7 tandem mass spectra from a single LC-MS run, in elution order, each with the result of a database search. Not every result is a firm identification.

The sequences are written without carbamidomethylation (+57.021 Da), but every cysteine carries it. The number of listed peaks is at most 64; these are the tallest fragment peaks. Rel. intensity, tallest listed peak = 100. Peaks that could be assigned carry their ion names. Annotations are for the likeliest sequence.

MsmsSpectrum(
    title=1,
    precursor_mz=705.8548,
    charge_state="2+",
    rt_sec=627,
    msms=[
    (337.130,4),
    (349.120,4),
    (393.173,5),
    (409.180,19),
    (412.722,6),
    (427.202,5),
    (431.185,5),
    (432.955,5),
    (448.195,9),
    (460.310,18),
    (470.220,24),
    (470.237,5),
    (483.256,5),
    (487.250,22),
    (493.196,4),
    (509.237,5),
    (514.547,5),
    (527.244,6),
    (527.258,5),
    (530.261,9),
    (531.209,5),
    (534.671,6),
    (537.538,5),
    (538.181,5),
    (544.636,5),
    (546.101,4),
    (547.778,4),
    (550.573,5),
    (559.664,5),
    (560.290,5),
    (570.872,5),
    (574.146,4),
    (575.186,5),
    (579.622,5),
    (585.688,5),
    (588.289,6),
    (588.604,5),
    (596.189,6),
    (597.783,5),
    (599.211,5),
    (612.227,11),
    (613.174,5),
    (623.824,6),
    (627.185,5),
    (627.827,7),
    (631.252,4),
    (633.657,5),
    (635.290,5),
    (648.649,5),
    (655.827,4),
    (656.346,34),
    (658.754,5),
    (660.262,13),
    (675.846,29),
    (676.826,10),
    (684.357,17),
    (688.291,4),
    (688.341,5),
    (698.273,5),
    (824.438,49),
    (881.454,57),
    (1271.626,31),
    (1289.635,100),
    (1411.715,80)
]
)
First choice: unassigned
Neutral mass: 1409.695 Da

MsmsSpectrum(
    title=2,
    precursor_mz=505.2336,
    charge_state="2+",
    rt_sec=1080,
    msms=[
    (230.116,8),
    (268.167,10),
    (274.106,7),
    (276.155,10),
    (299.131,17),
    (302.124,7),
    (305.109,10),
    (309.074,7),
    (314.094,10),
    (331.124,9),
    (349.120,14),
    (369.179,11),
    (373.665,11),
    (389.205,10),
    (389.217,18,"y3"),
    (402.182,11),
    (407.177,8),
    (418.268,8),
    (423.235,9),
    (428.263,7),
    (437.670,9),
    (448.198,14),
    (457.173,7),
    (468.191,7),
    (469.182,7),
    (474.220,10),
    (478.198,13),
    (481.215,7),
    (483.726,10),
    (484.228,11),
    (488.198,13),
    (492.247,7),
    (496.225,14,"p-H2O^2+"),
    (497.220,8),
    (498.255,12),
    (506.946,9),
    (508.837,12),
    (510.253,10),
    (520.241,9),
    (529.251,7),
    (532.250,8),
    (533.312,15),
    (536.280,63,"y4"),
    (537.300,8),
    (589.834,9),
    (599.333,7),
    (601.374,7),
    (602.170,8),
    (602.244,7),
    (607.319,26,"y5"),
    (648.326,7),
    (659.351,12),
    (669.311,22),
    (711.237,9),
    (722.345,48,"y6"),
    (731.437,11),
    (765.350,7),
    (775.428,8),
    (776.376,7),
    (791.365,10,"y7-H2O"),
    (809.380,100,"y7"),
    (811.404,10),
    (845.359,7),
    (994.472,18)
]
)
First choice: AESDAFVDR (very likely)
Modifications: none; Share of listed intensity explained: 33%; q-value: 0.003; Taxon: Caulobacter vibrioides; Neutral mass: 1008.453 Da

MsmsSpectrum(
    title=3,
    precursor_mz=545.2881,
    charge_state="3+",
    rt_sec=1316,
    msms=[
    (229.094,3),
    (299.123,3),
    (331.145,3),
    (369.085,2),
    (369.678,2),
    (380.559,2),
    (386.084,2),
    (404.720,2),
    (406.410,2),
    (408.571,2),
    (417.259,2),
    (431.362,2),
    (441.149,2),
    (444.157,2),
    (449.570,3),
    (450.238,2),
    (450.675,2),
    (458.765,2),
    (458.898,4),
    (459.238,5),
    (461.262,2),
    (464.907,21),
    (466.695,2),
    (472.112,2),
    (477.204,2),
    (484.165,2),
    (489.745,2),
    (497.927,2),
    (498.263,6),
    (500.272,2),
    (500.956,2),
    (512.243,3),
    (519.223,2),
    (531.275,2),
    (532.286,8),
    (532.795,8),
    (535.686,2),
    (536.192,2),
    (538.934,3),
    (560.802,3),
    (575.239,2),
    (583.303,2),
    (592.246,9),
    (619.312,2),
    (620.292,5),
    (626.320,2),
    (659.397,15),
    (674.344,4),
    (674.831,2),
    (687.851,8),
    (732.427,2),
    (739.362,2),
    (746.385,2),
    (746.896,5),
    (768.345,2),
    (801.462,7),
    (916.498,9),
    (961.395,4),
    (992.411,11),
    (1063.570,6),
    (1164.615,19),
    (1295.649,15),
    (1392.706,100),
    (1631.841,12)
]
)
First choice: no reliable match
Neutral mass: 1632.842 Da

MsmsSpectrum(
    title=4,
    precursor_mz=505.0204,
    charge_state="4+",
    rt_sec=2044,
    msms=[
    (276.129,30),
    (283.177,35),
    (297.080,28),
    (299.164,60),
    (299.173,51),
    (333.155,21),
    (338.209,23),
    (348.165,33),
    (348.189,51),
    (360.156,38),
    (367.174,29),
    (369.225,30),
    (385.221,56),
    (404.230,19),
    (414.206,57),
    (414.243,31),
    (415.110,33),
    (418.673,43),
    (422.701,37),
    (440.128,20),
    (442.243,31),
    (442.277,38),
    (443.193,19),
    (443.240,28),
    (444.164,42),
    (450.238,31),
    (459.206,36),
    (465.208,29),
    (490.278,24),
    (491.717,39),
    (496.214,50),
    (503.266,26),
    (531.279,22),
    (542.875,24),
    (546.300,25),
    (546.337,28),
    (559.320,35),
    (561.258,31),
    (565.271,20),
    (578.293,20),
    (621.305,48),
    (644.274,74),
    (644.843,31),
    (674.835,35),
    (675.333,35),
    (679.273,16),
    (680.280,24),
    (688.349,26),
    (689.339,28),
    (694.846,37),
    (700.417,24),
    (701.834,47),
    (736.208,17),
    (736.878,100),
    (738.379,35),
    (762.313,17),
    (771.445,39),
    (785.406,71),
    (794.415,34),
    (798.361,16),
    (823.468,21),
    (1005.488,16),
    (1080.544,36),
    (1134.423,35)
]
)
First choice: unknown
Neutral mass: 2016.052 Da

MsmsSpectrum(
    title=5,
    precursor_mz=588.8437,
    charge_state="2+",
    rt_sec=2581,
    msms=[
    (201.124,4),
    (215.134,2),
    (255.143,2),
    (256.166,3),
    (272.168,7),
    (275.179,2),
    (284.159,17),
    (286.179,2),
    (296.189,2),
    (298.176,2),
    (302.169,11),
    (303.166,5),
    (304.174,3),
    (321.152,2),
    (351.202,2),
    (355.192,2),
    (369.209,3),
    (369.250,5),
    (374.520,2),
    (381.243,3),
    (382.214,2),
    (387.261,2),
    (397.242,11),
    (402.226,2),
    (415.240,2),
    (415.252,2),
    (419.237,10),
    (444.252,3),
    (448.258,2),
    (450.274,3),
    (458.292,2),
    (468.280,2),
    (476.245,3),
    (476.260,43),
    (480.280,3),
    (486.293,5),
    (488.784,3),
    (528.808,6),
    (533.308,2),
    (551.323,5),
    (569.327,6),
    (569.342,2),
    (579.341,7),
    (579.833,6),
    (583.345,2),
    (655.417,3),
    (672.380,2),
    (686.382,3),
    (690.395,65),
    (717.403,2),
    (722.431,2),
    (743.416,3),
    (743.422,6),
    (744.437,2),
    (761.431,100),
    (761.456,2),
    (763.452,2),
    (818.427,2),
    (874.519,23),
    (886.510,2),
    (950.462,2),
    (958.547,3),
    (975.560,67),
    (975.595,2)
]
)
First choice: none found
Neutral mass: 1175.673 Da
Some peaks fit a peptide that may have been co-isolated: TVTIATLGFPR/2 at m/z 588.34, with 201.124 b2, 302.169 b3, 415.252 b4, 419.237 y3, 476.260 y4, 486.293 b5, 690.395 y6, 761.431 y7, 874.519 y8, 975.560 y9

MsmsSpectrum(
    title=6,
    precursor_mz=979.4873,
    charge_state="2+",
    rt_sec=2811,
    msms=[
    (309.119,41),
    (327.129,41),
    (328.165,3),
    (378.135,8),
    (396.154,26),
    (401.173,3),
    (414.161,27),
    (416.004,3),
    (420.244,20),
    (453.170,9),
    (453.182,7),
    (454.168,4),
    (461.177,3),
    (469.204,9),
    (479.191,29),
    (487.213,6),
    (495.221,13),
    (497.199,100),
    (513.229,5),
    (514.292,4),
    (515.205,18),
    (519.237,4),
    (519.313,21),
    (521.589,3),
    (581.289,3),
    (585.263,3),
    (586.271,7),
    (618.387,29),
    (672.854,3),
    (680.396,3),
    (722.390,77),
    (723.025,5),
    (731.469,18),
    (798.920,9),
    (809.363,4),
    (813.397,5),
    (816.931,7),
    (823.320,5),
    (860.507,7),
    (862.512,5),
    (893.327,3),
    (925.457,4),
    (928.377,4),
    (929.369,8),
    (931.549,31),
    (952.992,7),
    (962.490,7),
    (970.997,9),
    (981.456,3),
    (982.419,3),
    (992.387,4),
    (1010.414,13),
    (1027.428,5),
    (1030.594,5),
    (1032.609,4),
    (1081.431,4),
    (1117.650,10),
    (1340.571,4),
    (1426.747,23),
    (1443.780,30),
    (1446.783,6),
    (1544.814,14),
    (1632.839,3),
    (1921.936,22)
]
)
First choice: unknown
Neutral mass: 1956.960 Da

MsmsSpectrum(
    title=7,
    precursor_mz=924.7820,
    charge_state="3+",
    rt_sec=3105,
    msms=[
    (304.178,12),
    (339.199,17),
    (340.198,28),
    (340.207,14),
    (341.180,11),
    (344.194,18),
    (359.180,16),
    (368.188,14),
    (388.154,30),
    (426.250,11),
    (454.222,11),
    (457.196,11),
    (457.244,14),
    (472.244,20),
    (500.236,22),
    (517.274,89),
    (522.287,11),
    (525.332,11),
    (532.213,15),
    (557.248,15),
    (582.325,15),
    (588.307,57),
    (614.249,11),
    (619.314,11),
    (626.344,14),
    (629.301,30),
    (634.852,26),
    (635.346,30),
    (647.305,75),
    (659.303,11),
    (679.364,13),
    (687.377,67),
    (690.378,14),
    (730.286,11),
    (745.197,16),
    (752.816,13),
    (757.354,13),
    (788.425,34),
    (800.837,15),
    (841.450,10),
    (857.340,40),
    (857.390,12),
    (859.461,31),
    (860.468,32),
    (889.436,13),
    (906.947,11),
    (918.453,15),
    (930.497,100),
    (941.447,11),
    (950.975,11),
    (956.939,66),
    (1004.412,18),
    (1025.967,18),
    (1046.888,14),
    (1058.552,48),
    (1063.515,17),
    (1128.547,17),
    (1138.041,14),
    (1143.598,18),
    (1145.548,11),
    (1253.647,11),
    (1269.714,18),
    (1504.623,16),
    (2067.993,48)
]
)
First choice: no peptide assigned
Neutral mass: 2771.324 Da
Some peaks fit a peptide that may have been co-isolated: AEGELFGPSAWDDQPIQAATVAVDGAR/3 at m/z 924.45, with 500.236 b5, 517.274 y5, 588.307 y6, 647.305 b6, 687.377 y7, 788.425 y8, 859.461 y9, 930.497 y10, 1058.552 y11

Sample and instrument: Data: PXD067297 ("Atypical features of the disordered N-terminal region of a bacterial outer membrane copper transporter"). Sampled organism(s): Caulobacter vibrioides NA1000. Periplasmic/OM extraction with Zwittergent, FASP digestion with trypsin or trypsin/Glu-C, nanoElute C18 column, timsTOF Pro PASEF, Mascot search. Sample details: strain: NA1000; medium: PYE. Protease used: trypsin. The instrument in this experiment was timsTOF Pro.